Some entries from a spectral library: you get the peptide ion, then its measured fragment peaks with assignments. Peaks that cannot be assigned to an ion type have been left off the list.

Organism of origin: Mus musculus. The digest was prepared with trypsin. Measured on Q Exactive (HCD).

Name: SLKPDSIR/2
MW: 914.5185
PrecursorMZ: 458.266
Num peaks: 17
70.0658 73 immonium P
84.0813 90 immonium K-NH3
86.0969 88 immonium L/I
88.0396 9 immonium D
101.1077 12 immonium K
129.1122 8 immonium R
158.0919 7 y1-NH3
173.1286 61 a2
175.1190 37 y1
201.1229 20 b2
288.2030 8 y2
349.6943 10 y6-NH3²⁺
358.2101 33 y6²⁺
375.2341 27 y3
490.2625 7 y4
587.3131 100 y5
715.4047 18 y6
Match probability: 99%

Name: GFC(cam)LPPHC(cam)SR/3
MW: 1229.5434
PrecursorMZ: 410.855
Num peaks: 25
86.0969 14 immonium L/I
110.0715 9 immonium H
120.0808 100 immonium F
133.0429 20 immonium C(cam)
175.1183 3 y1
177.1020 55 a2
183.1485 3 internal-LP-CO
195.1120 3 internal-PP
205.0973 6 b2
211.1446 1 internal-LP
235.1197 3 internal-PH
246.1266 37 internal-C(cam)L-CO
262.1507 2 y2
274.1209 5 internal-C(cam)L
280.1235 16 y4²⁺
298.0962 2 internal-HC(cam)
328.6497 22 y5²⁺
365.1283 2 b3
377.1758 39 y6²⁺
422.1805 7 y3
559.2387 9 y4
639.2684 1 y5-NH3
656.2896 21 y5
736.3243 1 y6-NH3
753.3441 22 y6
Match probability: 99%

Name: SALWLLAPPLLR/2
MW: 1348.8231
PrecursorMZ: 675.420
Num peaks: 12
159.0774 24 b2
159.0915 73 immonium W
272.1588 23 b3
300.1696 27 internal-LW
371.2065 13 internal-ALW
440.2327 18 b4-H2O
458.2396 46 b4
571.3223 21 b5
595.3922 100 y5
666.4289 88 y6
779.5077 89 y7
892.5948 61 y8
Match probability: 99%

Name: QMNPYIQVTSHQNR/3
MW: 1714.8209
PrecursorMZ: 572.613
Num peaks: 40
136.0757 45 immonium Y
175.1193 16 y1
232.1113 31 a2
233.1288 38 internal-PY-CO
242.0956 21 b2-H2O
242.1496 22 internal-IQ
243.0805 19 b2-NH3
260.1059 22 b2
261.1244 49 internal-PY
289.1620 13 y2
356.1371 37 b3-H2O
357.1192 26 b3-NH3
371.6837 15 y6²⁺
374.1497 17 b3
374.2087 13 internal-PYI
375.1656 20 internal-NPY
417.2221 28 y3
448.2325 48 y11³⁺
476.2433 19 y8-H2O²⁺
476.7345 37 y8-NH3²⁺
485.2501 15 y8²⁺
502.2652 16 internal-PYIQ
533.2720 15 y9-NH3²⁺
541.7891 49 y9²⁺
554.2778 38 y4
566.6149 44 precursor-H2O³⁺
566.9490 58 precursor-H2O³⁺ M+1
616.2513 27 b5-H2O
623.3182 23 y10²⁺
623.8239 23 y10²⁺ M+1
641.3113 58 y5
671.8460 71 y11²⁺
720.3572 14 y12-NH3²⁺
728.8693 15 y12²⁺
742.3575 100 y6
841.4271 86 y7
857.4025 18 b7-H2O
952.4670 19 y8-NH3
969.4847 75 y8
1082.5667 40 y9
Match probability: 99%